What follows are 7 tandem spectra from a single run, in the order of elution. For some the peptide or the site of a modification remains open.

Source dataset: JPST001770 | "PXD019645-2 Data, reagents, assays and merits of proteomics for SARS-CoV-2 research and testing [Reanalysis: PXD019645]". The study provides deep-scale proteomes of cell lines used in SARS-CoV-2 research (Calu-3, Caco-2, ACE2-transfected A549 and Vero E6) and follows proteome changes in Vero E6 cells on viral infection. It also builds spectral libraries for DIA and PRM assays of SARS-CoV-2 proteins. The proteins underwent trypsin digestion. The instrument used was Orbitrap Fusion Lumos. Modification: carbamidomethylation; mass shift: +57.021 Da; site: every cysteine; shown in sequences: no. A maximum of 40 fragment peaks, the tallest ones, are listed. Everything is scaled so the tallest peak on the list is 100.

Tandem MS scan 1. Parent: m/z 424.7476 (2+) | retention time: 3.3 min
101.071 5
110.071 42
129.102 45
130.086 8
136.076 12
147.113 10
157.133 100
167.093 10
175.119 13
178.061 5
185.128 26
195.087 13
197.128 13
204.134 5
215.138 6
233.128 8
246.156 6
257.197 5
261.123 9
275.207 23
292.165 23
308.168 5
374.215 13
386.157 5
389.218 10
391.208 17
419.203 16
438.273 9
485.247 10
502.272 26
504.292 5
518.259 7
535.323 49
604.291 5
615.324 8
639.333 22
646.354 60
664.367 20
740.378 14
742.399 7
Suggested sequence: AIEPYKK
How sure: firm
Modified residues: none; Calculated monoisotopic mass: 847.4804 Da; Precursor mass error: +0.3 ppm; Backbone bonds with an ion: 5 of 6
Ion assignments: 129.102 = y_1-H2O, 130.086 = y_1-NH3, 136.076 = Y immonium, 147.113 = y_1, 157.133 = a_2, 185.128 = b_2, 233.128 = int PY-CO, 257.197 = y_2-H2O, 261.123 = int PY, 275.207 = y_2, 292.165 = int YK, 389.218 = int PYK, 438.273 = y_3, 518.259 = int EPYK, 535.323 = y_4, 646.354 = y_5-H2O, 664.367 = y_5

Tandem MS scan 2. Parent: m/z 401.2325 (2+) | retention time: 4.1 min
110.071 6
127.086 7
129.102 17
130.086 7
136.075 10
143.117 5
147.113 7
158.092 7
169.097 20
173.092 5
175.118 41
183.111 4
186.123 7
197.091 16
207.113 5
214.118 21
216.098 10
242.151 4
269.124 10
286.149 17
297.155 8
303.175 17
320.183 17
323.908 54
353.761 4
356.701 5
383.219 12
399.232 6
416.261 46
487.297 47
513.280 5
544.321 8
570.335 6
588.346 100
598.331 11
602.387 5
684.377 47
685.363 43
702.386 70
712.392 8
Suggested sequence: VNTALQR
How sure: firm
Modified residues: none; Calculated monoisotopic mass: 800.4505 Da; Precursor mass error: -0.0 ppm; Backbone bonds with an ion: 6 of 6
Ion assignments: 158.092 = y_1-NH3, 173.092 = int TA, 175.118 = y_1, 186.123 = a_2, 197.091 = b_2-NH3, 214.118 = b_2, 216.098 = int NT, 242.151 = int LQ, 286.149 = y_2-NH3, 297.155 = b_3-H2O, 303.175 = y_2, 399.232 = y_3-NH3, 416.261 = y_3, 487.297 = y_4, 570.335 = y_5-H2O, 588.346 = y_5, 684.377 = y_6-H2O, 685.363 = y_6-NH3, 702.386 = y_6

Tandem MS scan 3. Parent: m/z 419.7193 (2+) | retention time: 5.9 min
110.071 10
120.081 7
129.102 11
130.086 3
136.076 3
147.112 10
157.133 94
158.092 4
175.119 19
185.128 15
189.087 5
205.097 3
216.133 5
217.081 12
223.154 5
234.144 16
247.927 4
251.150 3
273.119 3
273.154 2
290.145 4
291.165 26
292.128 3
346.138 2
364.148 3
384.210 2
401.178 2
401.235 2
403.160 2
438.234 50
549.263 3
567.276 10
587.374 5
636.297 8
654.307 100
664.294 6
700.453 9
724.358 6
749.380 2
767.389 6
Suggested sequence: ALSEFGSK
How sure: firm
Modified residues: none; Calculated monoisotopic mass: 837.4232 Da; Precursor mass error: +1.0 ppm; Backbone bonds with an ion: 7 of 7
Ion assignments: 120.081 = F immonium, 129.102 = y_1-H2O, 130.086 = y_1-NH3, 147.112 = y_1, 157.133 = a_2, 185.128 = b_2, 189.087 = int SE-CO, 205.097 = int FG, 216.133 = y_2-H2O, 217.081 = int SE, 234.144 = y_2, 273.154 = y_3-H2O, 291.165 = y_3, 292.128 = int FGS, 346.138 = int SEF-H2O, 364.148 = int SEF, 438.234 = y_4, 549.263 = y_5-H2O, 567.276 = y_5, 636.297 = y_6-H2O, 654.307 = y_6, 749.380 = y_7-H2O, 767.389 = y_7

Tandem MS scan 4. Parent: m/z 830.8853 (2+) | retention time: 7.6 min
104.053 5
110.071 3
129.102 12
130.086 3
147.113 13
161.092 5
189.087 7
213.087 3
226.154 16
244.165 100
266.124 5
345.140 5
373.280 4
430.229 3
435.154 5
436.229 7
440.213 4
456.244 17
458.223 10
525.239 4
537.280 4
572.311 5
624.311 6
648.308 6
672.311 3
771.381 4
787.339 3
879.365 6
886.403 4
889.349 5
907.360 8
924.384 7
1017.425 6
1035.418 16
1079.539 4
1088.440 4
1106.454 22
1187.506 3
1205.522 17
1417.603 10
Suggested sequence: STMDFSTHQAVPDPK
How sure: firm
Modified residues: none; Calculated monoisotopic mass: 1659.7563 Da; Precursor mass error: -0.1 ppm; Backbone bonds with an ion: 9 of 14
Ion assignments: 104.053 = M immonium, 110.071 = H immonium, 129.102 = y_1-H2O, 130.086 = y_1-NH3, 147.113 = y_1, 161.092 = a_2, 189.087 = b_2, 213.087 = int PD, 226.154 = y_2-H2O, 244.165 = y_2, 266.124 = int HQ, 435.154 = b_4, 436.229 = int HQAV, 456.244 = y_4, 879.365 = a_8, 889.349 = b_8-H2O, 907.360 = b_8, 1035.418 = b_9, 1079.539 = y_10, 1088.440 = b_10-H2O, 1106.454 = b_10, 1187.506 = b_11-H2O, 1205.522 = b_11, 1417.603 = b_13

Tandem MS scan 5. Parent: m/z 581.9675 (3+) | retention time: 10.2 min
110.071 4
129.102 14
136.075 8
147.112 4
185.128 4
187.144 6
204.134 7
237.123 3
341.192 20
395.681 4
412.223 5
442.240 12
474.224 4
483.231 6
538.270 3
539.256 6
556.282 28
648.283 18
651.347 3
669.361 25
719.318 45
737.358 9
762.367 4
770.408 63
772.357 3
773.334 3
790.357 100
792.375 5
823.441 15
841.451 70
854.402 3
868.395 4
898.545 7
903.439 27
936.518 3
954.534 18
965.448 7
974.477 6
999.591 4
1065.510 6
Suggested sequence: KCMLDAALATLNTHGK
How sure: firm
Modified residues: only the fixed ones; Calculated monoisotopic mass: 1742.8808 Da; Precursor mass error: -0.1 ppm; Backbone bonds with an ion: 11 of 15
Ion assignments: 110.071 = H immonium, 129.102 = y_1-H2O, 147.112 = y_1, 185.128 = int AL, 204.134 = y_2, 341.192 = y_3, 395.681 = b_7(2+), 412.223 = y_8-H2O(2+), 442.240 = y_4, 538.270 = b_10(2+), 539.256 = y_5-NH3, 556.282 = y_5, 648.283 = b_5, 669.361 = y_6, 719.318 = b_6, 762.367 = b_14-NH3(2+), 770.408 = y_7, 773.334 = b_7-NH3, 790.357 = b_7, 823.441 = y_8-H2O, 841.451 = y_8, 903.439 = b_8, 936.518 = y_9-H2O, 954.534 = y_9, 974.477 = b_9

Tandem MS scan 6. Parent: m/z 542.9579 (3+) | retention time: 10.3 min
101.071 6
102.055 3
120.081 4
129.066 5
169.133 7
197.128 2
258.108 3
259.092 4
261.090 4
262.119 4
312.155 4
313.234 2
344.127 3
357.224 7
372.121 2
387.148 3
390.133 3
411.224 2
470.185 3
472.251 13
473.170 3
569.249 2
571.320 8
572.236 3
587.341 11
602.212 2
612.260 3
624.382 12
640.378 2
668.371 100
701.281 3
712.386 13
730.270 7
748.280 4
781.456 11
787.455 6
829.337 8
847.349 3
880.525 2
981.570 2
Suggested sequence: EEKNEPLSLPELTK
How sure: tentative
Ion assignments: 102.055 = a_1, 259.092 = b_2, 587.341 = y_5, 612.260 = b_5-H2O, 787.455 = y_7

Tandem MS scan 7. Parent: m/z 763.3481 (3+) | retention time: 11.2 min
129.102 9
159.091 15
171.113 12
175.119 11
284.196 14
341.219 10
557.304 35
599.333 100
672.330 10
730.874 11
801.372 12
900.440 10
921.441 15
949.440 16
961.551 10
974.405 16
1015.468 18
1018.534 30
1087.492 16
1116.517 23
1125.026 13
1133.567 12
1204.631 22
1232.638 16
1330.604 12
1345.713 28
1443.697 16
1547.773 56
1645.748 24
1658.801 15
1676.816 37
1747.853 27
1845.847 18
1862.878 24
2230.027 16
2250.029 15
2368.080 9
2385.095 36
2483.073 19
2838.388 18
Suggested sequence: SKPGCSMPEIWDVEDPANAGK
How sure: good
Modified residues: only the fixed ones; Calculated monoisotopic mass: 2287.0249 Da; Precursor mass error: -1.1 ppm; Backbone bonds with an ion: 7 of 20
Ion assignments: 129.102 = y_1-H2O, 159.091 = W immonium, 557.304 = y_6, 672.330 = y_7, 801.372 = y_8, 900.440 = y_9, 974.405 = b_9, 1015.468 = y_10, 1087.492 = b_10